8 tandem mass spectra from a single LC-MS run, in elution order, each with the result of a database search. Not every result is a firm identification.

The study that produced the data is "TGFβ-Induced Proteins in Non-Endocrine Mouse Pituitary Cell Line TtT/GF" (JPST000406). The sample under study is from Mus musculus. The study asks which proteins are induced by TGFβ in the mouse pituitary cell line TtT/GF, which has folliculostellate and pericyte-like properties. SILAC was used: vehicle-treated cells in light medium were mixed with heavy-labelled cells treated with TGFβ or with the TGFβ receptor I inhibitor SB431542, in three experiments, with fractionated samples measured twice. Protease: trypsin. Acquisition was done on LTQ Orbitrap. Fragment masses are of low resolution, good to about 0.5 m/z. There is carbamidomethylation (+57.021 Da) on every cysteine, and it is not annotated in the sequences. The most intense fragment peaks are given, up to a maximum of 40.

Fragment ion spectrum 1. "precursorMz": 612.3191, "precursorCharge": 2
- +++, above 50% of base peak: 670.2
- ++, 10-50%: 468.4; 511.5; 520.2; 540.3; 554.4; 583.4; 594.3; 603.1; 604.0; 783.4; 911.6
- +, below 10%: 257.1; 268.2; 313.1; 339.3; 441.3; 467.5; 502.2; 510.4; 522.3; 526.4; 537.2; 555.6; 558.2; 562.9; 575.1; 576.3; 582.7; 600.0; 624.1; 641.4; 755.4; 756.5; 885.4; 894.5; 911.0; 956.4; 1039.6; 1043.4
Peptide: LAQQISDEASR[+6.0201]
Conf.: 99%
Peak annotations: {"y2": 268.2, "b3": 313.1, "y3": 339.3, "b4": 441.3, "y4": 468.4, "y9-H2O 2+": 511.5, "y9 2+": 520.2, "a5": 526.4, "b5-NH3": 537.2, "b5": 554.4, "y5": 583.4, "precursor-H2O 2+": 603.1, "b6": 641.4, "y6": 670.2, "b7": 756.5, "y7": 783.4, "b8": 885.4, "y8-NH3": 894.5, "y8": 911.6, "y9": 1039.6}

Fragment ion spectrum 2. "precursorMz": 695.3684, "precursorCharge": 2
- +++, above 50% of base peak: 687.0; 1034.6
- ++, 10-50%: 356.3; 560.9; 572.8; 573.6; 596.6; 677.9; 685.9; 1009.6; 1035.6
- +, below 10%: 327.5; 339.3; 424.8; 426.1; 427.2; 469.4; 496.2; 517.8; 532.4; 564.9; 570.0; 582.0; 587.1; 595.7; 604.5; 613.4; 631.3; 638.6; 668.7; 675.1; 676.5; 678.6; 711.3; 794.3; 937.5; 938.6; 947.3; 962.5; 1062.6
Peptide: LNQPPEDGISSVK[+6.0201]
Conf.: 99%
Peak annotations: {"b3": 356.3, "y9 2+": 469.4, "y10 2+": 517.8, "b5-H2O": 532.4, "y11-H2O 2+": 572.8, "y11 2+": 582.0, "b7": 794.3, "y9": 937.5, "y9 isotope": 938.6, "y10": 1034.6, "y10 isotope": 1035.6}

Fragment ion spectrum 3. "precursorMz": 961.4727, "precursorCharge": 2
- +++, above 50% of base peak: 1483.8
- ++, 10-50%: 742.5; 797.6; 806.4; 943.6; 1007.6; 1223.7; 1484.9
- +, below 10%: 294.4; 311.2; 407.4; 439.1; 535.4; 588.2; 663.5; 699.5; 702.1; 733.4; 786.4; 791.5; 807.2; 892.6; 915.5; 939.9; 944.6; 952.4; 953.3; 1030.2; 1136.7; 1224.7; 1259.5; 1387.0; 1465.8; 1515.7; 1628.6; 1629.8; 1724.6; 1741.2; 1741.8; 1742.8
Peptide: FYQPYSEDTQQQIIR[+6.0201]
Conf.: 99%
Peak annotations: {"y2": 294.4, "b2": 311.2, "y3": 407.4, "b3": 439.1, "y4": 535.4, "y5": 663.5, "b5": 699.5, "y12-H2O 2+": 733.4, "y12 2+": 742.5, "b6": 786.4, "y6": 791.5, "y13-H2O 2+": 797.6, "y13 2+": 806.4, "y7": 892.6, "b7": 915.5, "y8": 1007.6, "y9": 1136.7, "y10": 1223.7, "y10 isotope": 1224.7, "b10": 1259.5, "y12-H2O": 1465.8, "y12": 1483.8, "y12 isotope": 1484.9, "b12": 1515.7, "b13": 1628.6, "b13 isotope": 1629.8, "b14": 1741.8, "b14 isotope": 1742.8}

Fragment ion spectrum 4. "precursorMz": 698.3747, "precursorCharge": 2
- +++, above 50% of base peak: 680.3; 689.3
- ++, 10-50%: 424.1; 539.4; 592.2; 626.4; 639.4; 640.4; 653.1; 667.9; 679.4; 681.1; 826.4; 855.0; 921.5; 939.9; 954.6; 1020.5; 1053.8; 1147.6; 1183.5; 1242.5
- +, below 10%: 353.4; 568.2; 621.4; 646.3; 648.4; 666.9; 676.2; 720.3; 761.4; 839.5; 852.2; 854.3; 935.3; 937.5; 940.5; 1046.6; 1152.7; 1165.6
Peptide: ENVVQSVTSVAEK[+6.0201]
Conf.: 99%
Peak annotations: {"y3": 353.4, "b4-H2O": 424.1, "y5": 539.4, "b6-H2O": 639.4, "y6": 640.4, "precursor-H2O 2+": 689.3, "y8": 826.4, "b8-H2O": 839.5, "y9-NH3": 937.5, "y9": 954.6, "y10": 1053.8, "y11": 1152.7}

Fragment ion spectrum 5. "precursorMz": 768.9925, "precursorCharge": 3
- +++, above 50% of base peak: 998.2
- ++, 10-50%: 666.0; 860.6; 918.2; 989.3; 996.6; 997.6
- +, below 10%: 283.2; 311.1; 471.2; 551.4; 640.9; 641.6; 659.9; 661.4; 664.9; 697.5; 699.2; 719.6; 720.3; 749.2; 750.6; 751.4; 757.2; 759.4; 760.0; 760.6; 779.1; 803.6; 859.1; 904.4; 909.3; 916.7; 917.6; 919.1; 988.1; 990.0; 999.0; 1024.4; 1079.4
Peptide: FYCDYCDTYLTHDSPSVR[+6.0201]
Conf.: 99%
Peak annotations: {"a2": 283.2, "b2": 311.1, "b3": 471.2, "y5": 551.4, "y11 2+": 641.6, "y16 3+": 666.0, "b5": 749.2, "y13 2+": 779.1, "y7": 803.6, "y14 2+": 860.6, "y8": 904.4, "b6": 909.3, "y15 2+": 918.2, "y16-H2O 2+ or y16-NH3 2+": 989.3, "y16 2+": 998.2, "b7": 1024.4, "y17 2+": 1079.4}

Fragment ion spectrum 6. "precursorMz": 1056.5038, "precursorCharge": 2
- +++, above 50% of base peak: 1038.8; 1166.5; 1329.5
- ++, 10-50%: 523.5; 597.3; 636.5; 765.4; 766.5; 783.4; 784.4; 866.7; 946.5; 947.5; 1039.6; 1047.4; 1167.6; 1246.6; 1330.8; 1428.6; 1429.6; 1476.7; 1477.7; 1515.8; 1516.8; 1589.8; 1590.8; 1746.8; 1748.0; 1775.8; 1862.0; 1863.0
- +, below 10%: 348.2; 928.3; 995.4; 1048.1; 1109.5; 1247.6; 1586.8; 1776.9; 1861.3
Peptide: HIDCASVYGNETEIGEALK[+6.0201]
Conf.: 99%
Peak annotations: {"b3-H2O": 348.2, "y5": 523.5, "b5": 597.3, "y6": 636.5, "b7-H2O or y7": 765.4, "b7": 783.4, "b7 isotope": 784.4, "y8": 866.7, "b8": 946.5, "b8 isotope": 947.5, "precursor-H2O 2+": 1047.4, "y10": 1109.5, "y11": 1166.5, "y11 isotope": 1167.6, "b11": 1246.6, "b11 isotope": 1247.6, "y12 or b12-H2O": 1329.5, "b13": 1476.7, "b13 isotope": 1477.7, "y14": 1515.8, "y14 isotope": 1516.8, "y15": 1586.8, "b14": 1589.8, "b14 isotope": 1590.8, "y16": 1746.8, "y16 isotope": 1748.0, "b16": 1775.8, "b16 isotope": 1776.9, "y17": 1862.0, "y17 isotope": 1863.0}

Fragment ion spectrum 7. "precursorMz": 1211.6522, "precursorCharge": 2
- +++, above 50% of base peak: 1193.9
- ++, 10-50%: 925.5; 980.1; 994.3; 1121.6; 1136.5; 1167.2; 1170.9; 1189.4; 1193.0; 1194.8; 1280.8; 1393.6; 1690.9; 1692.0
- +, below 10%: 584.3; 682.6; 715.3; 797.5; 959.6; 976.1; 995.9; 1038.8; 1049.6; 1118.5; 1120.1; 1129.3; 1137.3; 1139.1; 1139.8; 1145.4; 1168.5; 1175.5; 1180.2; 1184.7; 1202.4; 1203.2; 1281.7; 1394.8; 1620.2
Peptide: QLTEM[+15.9949]LPSILNQLGADSLTSLR[+6.0201]
Conf.: 90%
Peak annotations: {"y6": 682.6, "b6-NH3": 715.3, "y7": 797.5, "y9": 925.5, "y18 2+": 976.1, "y10": 1038.8, "y12": 1280.8, "y12 isotope": 1281.7, "y13": 1393.6, "y13 isotope": 1394.8, "y16": 1690.9, "y16 isotope": 1692.0}

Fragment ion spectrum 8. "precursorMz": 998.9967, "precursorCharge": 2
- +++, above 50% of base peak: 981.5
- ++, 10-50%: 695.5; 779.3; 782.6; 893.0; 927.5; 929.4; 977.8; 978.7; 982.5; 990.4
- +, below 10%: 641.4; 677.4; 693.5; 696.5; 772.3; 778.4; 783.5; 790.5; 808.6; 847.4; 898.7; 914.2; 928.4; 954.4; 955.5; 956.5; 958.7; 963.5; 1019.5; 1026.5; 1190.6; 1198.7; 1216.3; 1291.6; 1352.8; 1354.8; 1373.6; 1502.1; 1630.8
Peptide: GGMQAGFGGQSR[+6.0201]GSR[+6.0201]PSDAR[+6.0201]
Conf.: 25%
Could also be: ATENDIYNFFSPLNPVR (confidence 20%)
The fragments do not clearly separate these candidates.
Peak annotations for the first candidate: {"y6-H2O": 695.5, "y7-H2O": 782.6, "y7-H2O isotope": 783.5, "y9": 1019.5, "y12": 1291.6, "b17": 1630.8}